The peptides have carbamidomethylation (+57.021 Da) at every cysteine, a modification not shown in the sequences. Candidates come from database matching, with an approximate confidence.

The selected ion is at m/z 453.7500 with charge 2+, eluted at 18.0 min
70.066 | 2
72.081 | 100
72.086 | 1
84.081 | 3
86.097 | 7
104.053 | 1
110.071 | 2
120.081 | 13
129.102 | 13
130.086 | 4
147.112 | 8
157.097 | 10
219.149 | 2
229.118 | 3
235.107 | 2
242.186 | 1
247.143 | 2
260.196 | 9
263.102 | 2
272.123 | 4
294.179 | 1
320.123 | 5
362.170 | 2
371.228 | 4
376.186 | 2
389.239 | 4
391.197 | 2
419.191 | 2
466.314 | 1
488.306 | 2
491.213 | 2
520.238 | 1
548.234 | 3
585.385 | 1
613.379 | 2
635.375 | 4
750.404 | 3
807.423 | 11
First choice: VGDFVELK (prob. 0.99)
PTMs: none | Formula: C42H67N9O13 | Monoisotopic mass: 905.4858 Da | Error: -0.4 ppm | Share of listed intensity explained: 93% | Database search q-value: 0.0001 | From protein: Bifunctional protein GlmU (glmU, F4LS39) | Protein positions: 343-350 | Neutral mass: 905.485 Da
Labelled peaks:
147.11	y1
260.20	y2
389.24	y3
488.31	y4
635.38	y5
750.40	y6
807.42	y7
157.10	b2
272.12	b3
419.19	b4
130.09	y1-NH3
242.19	y2-H2O
371.23	y3-H2O
129.10	a2
391.20	a4
219.15	int FV-CO
229.12	int VE
235.11	int DF-CO
247.14	int FV
263.10	int DF
320.12	int GDF
362.17	int DFV
376.19	int FVE
491.21	int DFVE
72.08	imm(V)
84.08	imm(K-NH3)
86.10	imm(L/I)
120.08	imm(F)

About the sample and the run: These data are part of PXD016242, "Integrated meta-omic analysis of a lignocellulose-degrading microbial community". Recorded for this sample: organism: SEM1b microbial consortium (Ruminiclostridium thermocellum, Coprothermobacter proteolyticus, Methanothermobacter thermautotrophicus and others); material: cells from culture; medium: spruce cellulose medium; time: 18 h. Enzymatic digestion was performed using trypsin. MS2 spectra: HCD, acquired on Q Exactive.